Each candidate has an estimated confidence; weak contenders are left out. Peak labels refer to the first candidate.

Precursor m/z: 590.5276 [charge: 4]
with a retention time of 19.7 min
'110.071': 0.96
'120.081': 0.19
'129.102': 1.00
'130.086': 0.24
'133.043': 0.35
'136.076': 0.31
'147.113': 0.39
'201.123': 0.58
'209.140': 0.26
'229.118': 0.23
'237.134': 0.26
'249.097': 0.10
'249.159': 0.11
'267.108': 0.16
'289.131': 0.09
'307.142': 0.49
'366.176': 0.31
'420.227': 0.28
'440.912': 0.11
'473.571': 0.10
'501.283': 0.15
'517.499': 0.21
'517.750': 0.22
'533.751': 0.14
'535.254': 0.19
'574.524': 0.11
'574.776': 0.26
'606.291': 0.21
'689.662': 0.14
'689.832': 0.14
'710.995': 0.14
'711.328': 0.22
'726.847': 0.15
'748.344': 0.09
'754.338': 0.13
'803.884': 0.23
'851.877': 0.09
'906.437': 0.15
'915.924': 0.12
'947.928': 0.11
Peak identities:
y1 +K: 147.11
y2 +C(cam): 307.14
y3 +I: 420.23
y4 +D: 535.25
y5 +A: 606.29
y16++: 947.93
y18+++ +HV: 711.00
b2 +VE: 229.12
b3 +H: 366.18
b12++: 726.85
b14++ +PG: 803.88
y1-H2O: 129.10
y1-NH3: 130.09
y2-H2O: 289.13
y16-CH4SO++: 915.92
a2: 201.12
precursor-CH4SO++++: 574.52
internal-HV-CO: 209.14
internal-HV: 237.13
internal-EH-H2O: 249.10
internal-EH: 267.11
imm. H: 110.07
imm. C(cam): 133.04
precursor-CH4SO++++ isotope: 574.78
y18+++ isotope: 711.33
Ranking: {"VEHVKEEC(cam)DRLGPGM(ox)ADIC(cam)K": "high"}
Elemental formula: C96H159N29O34S3
Calculated mass: 2358.0766 Da
Precursor error: +2.0 ppm
Share of listed intensity explained: 77%
Backbone bonds with an ion: 10 of 19
Taxon: Homo sapiens

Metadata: Sample: Homo sapiens. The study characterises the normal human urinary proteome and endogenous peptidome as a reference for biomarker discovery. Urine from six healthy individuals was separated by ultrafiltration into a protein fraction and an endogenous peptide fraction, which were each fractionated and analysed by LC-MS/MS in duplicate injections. Fragmentation technique: HCD.